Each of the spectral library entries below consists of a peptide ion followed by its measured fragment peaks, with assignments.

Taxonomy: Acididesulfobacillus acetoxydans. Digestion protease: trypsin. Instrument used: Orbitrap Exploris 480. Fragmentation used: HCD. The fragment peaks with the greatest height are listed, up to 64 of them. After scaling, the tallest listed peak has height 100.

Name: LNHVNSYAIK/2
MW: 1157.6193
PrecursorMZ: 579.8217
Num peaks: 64
110.0718 44 imm. H
129.1030 38 y1-H2O
130.0869 32 y1-NH3
136.0762 20 imm. Y
147.1136 66 y1
158.0931 6
172.0722 7
175.1198 39
183.1142 9
209.1406 9 internal HV-CO
211.1088 9 b2-NH3
228.1348 10 b2
229.1308 12
237.1353 11 internal HV
252.1107 10 internal NH
260.1981 23 y2
331.2353 12 y3
335.1361 29
347.1839 11 b3-H2O
348.1679 13 b3-NH3
351.1778 7 internal NHV
361.1532 6
365.1955 46 b3
389.1466 5
392.1946 25
400.7085 7
406.1741 11
436.1766 9
464.2664 11 b4
466.2557 100 y8^2
497.2422 5
505.7606 11
506.2507 21
514.7638 13 y9-NH3^2
523.2773 39 y9^2
528.7607 7
535.2563 6
545.2497 8
546.2318 6
562.2944 18
563.2595 34
570.8181 10 precursor-H2O^2
571.3067 46 precursor-NH3^2
575.5416 6
575.7931 6
648.3201 5
665.3415 8 b6
672.3124 18
695.3752 56 y6
785.3967 11
786.3653 11
794.4463 62 y7
810.3930 6 b7-H2O
811.3798 7 b7-NH3
828.4045 11 b7
871.4496 5 a8
881.4288 6 b8-H2O
882.4175 22 b8-NH3
883.4095 5
899.4427 38 b8
931.5040 38 y8
943.4564 8
995.4946 5 b9-NH3
1012.5182 9 b9
Assignment confidence: very high

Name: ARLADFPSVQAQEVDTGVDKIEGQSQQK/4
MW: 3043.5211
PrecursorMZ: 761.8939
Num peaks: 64
101.0716 37 imm. Q
104.0540 23
110.0722 31
120.0812 33 imm. F
129.1030 89 y1-H2O
136.0761 38
147.1137 38 y1
187.1461 29
201.1248 73
228.1357 24 internal VQ
272.1617 54
386.2123 33 b7^2
412.2223 22 internal PSVQ
420.7265 23 b8-H2O^2
429.7312 21 b8^2
443.7589 29
444.2587 36
470.2524 25 b9-H2O^2
490.2716 27 y4
500.8072 38
504.2767 29
527.2953 59 b5
578.8156 28 b11^2
579.3180 28 b11^2+i
655.3217 27
674.3651 98 b6
675.3580 67
709.3708 46 y13^2
746.3487 20
747.3510 21
753.3930 50 b7-H2O
756.0574 44
756.3715 23
766.8872 64 y14^2
804.3922 56 y7
816.4105 79 y15^2
816.9272 69
840.4478 100 b8-H2O
853.4249 58
858.4501 77 b8
871.9429 29 y16-H2O^2
880.9440 62 y16^2
881.4337 73 b25^3
918.4729 23
924.4376 34
929.5244 28 a9
936.4637 38 y17-NH3^2
939.5119 25 b9-H2O
944.9921 24
945.4772 54
957.5261 85 b9
958.5170 43
980.4913 97 y18^2
1011.4901 74
1036.0066 44 y19-NH3^2
1044.5149 55 y19^2
1082.5212 51
1085.5748 37 b10
1094.5685 22
1139.5345 98
1156.6099 32 b11
1206.5286 22
1309.6443 61
1316.6575 22 y12
Assignment confidence: very high

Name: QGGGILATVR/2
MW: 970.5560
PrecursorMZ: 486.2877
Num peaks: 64
101.0715 9 a1
110.0719 7
120.0816 2
129.1028 5
136.0763 15
140.0821 4
143.1189 6
147.1145 3
158.0930 4 a2
168.0779 7 b2-H2O
169.0622 3 b2-NH3
173.1298 2 internal TV-CO
175.1199 20 y1
183.1504 3
186.0889 4 b2
199.1813 14 internal IL-CO
200.1411 3
201.1248 4 internal TV
207.1146 3
226.0854 3 b3-NH3
227.1766 5 internal IL
228.1362 2 internal GGI
238.0830 3
242.1517 2
255.1113 6
257.1624 5 y2-NH3
272.1732 5
274.1901 3 y2
282.1217 3 b4-H2O
283.1053 12 b4-NH3
300.1335 2 b4
316.1532 3
367.2127 3
368.1947 33
370.2241 2
375.2369 16 y3
395.2054 3 b5-H2O
396.1900 14 b5-NH3
428.2626 2 y4-H2O
441.2561 4
446.2745 46 y4
468.2753 3
477.2826 100 precursor-H2O^2
478.2786 2
498.2885 19
509.2776 3 b6-NH3
547.8219 4
555.3027 10
559.3593 75 y5
566.8011 3
570.3382 5
602.3588 3
603.3410 3
616.3417 3
672.4479 7 y6
689.3981 4
718.3666 2
729.4643 7 y7
731.3974 5
786.4890 21 y8
803.4495 9
842.4290 3
843.5112 19 y9
916.5222 3
Assignment confidence: very high

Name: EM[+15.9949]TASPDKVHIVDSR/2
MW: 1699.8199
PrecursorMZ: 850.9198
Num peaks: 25
125.4287 4
129.2542 5
162.0423 5
213.0887 5 b2-CH4SO
259.0758 8 b2-H2O
262.1528 48 y2
277.0897 6 b2
360.1260 6 b3-H2O
377.1804 5 y3
431.1586 7 b4-H2O
476.2489 7 y4
583.3218 9 y10^2
626.8428 6 y11^2
712.8845 10 y13^2
726.3928 16 y6
767.4152 6
804.9476 5
809.9222 34
818.9214 100 precursor-CH4SO^2
825.4606 8 y7
841.9180 49 precursor-H2O^2
1165.6372 32 y10
1252.6716 20 y11
1375.6926 9 b13-CH4SO
1439.7052 12 b13
Assignment confidence: very high